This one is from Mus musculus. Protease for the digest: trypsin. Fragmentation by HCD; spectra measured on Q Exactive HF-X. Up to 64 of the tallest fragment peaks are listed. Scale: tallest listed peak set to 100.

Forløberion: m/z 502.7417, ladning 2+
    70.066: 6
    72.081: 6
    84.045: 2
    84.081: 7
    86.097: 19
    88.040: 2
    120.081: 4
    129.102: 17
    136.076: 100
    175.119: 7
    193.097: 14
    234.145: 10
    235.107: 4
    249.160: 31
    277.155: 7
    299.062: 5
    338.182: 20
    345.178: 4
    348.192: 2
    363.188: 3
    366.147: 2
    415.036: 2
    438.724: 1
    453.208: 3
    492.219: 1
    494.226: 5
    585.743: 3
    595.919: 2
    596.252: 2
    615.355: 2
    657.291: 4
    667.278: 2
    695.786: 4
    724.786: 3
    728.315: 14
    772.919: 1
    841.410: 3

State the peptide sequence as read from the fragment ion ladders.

From precursor m/z 502.7417 and charge 2+, the neutral mass comes to 1003.469 Da.

The y-ion series, read from the C-terminus, with a start of 19.018 (water plus a proton):
y2 234.145: +215.127 = a gap (could be K + S, in either order)
y3 363.188: +129.043 = E
y4 494.226: +131.038 = M
y5 657.291: +163.065 = Y
y7 841.410: +184.119 = a gap (could be A + L/I, in either order)
MH+ exceeds the last y ion by 163.07, corresponding to Y

b series, N-terminal residue first, counted from a proton (1.007):
b2 277.155: +276.148 = a gap (could be L/I + Y, in either order)
b3 348.192: +71.037 = A

Between the cleavages of b 277.155 and y 841.410, by the precursor mass: 113.08 = L/I

Partial sequence: YLAYME{215.127}. L = Leu or Ile.

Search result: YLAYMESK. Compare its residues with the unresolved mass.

215.127: SK, 215.127 by calculation
Total: 1003.468 Da calculated, 1003.469 Da from the precursor.

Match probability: 99%
Peaks accounted for: y2 234.145; y3 363.188; y4 494.226; y5 657.291; y7 841.410; b2 277.155; b3 348.192; y1-H2O 129.102; y3-H2O 345.178; a2 249.160; int AY 235.107; int AYM 366.147; imm(E-H2O) 84.045; imm(K-NH3) 84.081; imm(L/I) 86.097; imm(Y) 136.076